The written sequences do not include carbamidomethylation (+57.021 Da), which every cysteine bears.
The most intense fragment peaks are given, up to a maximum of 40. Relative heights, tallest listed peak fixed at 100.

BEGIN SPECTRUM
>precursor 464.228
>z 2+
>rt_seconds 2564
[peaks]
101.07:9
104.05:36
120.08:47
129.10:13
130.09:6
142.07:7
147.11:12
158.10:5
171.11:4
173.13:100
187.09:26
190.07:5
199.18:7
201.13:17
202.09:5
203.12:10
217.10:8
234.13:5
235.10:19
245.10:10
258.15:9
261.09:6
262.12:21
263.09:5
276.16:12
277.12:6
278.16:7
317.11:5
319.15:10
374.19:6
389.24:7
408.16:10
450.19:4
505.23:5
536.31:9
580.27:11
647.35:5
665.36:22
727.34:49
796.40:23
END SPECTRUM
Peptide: MMEFIEK
Assignment confidence: probable
Runners-up: TVFGNMMK, outside chance
More than one sequence is compatible with the scan.
Modified residues: none; Formula: C41H66N8O12S2; Intensity explained: 40%; Bonds covered: 6 of 6; Observed mass: 926.441 Da; Order taken from the database: none
Labelled peaks for the leading candidate: 147.11 -> y1 | 276.16 -> y2 | 389.24 -> y3 | 536.31 -> y4 | 665.36 -> y5 | 796.40 -> y6 | 263.09 -> b2 | 129.10 -> y1-H2O | 130.09 -> y1-NH3 | 258.15 -> y2-H2O | 647.35 -> y5-H2O | 235.10 -> a2 | 408.16 -> int. MEF | 104.05 -> imm M | 120.08 -> imm F

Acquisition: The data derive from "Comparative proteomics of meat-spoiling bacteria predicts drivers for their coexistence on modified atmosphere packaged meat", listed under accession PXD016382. The sample: material: bacterial cells; medium: meat simulation medium; time: exponential growth phase. Digestion of the proteins employed trypsin. Instrument = Q Exactive HF-X; fragmentation = HCD.